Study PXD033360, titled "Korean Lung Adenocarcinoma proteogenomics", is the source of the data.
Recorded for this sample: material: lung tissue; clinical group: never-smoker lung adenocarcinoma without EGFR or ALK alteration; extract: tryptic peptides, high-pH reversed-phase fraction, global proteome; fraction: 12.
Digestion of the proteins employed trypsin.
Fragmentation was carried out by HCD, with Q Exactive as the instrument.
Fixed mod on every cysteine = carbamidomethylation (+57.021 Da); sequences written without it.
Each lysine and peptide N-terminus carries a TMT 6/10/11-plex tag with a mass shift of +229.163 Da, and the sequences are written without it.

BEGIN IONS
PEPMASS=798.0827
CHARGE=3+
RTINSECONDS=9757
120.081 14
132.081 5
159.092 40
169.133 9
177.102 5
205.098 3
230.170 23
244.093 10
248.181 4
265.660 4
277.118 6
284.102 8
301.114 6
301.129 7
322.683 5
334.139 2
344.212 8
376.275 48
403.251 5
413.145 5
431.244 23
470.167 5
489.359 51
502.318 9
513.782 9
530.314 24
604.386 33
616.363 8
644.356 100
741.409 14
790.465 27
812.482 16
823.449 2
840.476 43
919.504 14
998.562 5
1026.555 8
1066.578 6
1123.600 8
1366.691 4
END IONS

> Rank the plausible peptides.
NSVNPVWNEGFEWDLK 99%

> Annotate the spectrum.
376.275	y1
489.359	y2
604.386	y3
790.465	y4
919.504	y5
1066.578	y6
1123.600	y7
1366.691	y9
344.212	b1
431.244	b2
530.314	b3
644.356	b4
741.409	b5
840.476	b6
1026.555	b7
823.449	b6-NH3
403.251	a2
502.318	a3
616.363	a4
812.482	a6
998.562	a7
177.102	internal GF-CO
205.098	internal GF
244.093	internal NE
277.118	internal FE
301.114	internal NEG
301.129	internal WN
334.139	internal EGF
120.081	F immonium
159.092	W immonium
230.170	whole tag

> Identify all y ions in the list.
y1, y2, y3, y4, y5, y6, y7 and y9.

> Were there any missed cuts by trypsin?
The peptide contains none.

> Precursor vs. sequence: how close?
m/z (calc) = 798.0828; error = -0.1 ppm.